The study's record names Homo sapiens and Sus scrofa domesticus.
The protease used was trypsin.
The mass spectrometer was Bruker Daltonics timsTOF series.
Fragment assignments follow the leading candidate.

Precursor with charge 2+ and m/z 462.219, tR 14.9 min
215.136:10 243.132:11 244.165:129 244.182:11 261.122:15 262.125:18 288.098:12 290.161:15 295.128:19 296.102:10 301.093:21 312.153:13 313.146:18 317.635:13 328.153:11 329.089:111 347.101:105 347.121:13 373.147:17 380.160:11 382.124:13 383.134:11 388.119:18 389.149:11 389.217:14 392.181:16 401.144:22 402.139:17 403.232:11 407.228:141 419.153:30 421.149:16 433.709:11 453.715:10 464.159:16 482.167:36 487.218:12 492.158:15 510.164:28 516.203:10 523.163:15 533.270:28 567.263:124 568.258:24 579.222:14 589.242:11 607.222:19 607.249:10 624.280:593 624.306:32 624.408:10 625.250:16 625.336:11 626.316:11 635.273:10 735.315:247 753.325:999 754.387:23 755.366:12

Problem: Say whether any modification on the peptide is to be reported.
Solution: Yes, the peptide has carbamidomethylation on C5.

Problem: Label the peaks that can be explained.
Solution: 244.165 [y2]; 407.228 [y3]; 567.263 [y4]; 624.280 [y5]; 753.325 [y6]; 433.709 [y7^2+]; 389.217 [y3-H2O]; 607.249 [y5-NH3]; 735.315 [y6-H2O]; 243.132 [int LE]; 261.122 [int YP]; 329.089 [int EGC(+57.02)-H2O]; 347.101 [int EGC(+57.02)]; 510.164 [int EGC(+57.02)Y]

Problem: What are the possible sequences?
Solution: GLEGC(+57.02)YPK
Estimated probability: 99%

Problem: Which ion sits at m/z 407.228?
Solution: At m/z 407.228 the ion is y3, which denotes the last 3 residues (YPK), charge 1+.